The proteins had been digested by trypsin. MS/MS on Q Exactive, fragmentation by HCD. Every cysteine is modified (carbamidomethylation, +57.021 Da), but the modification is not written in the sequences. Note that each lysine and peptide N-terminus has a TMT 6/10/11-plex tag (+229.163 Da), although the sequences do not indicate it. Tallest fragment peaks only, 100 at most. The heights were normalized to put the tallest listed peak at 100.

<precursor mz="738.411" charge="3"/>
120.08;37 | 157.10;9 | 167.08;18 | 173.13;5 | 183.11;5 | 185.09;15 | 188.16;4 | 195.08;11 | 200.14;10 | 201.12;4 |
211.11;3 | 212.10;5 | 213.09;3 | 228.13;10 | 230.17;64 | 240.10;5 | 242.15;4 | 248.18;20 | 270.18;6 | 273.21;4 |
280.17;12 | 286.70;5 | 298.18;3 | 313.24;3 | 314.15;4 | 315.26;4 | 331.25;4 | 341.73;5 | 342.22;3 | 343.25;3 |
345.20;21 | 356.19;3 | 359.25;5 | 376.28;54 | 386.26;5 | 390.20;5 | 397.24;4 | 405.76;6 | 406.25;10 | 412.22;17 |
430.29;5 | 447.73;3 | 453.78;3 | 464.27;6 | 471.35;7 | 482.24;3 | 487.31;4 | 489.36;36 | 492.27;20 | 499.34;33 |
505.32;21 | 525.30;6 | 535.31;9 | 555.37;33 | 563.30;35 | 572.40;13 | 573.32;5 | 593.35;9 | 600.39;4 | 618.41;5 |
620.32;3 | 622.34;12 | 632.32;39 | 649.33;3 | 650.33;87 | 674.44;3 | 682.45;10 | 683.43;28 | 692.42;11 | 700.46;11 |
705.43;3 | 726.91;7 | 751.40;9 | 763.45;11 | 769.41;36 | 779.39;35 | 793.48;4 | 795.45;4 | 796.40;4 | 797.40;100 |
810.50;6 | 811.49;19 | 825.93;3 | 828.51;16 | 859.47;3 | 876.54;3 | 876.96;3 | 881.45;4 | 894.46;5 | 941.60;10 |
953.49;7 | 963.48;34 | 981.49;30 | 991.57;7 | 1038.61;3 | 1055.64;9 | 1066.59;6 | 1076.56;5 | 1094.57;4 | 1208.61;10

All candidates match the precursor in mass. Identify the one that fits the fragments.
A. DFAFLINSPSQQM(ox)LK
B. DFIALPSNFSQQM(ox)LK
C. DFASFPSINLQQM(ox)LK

C: DFASFPSINLQQM(ox)LK. Matched b and y ions stand at 5 for A, 5 for B and 11 for C.

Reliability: 0.90
Matched peaks:
376.28,y1
489.36,y2
345.20,b1
492.27,b2
563.30,b3
650.33,b4
797.40,b5
894.46,b6
981.49,b7
1094.57,b8
1208.61,b9
359.25,y1-NH3
471.35,y2-H2O
572.40,y3-CH4SO
700.46,y4-CH4SO
828.51,y5-CH4SO
941.60,y6-CH4SO
1055.64,y7-CH4SO
632.32,b4-H2O
779.39,b5-H2O
963.48,b7-H2O
1076.56,b8-H2O
464.27,a2
535.31,a3
622.34,a4
769.41,a5
953.49,a7
157.10,int PS-CO
167.08,int PS-H2O
173.13,int SI-CO
183.11,int SI-H2O
185.09,int PS
200.14,int IN-CO
201.12,int SI
228.13,int IN
242.15,int LQ
280.17,int PSI-H2O
298.18,int PSI
356.19,int NLQ
412.22,int PSIN
525.30,int PSINL
120.08,imm. F
230.17,whole tag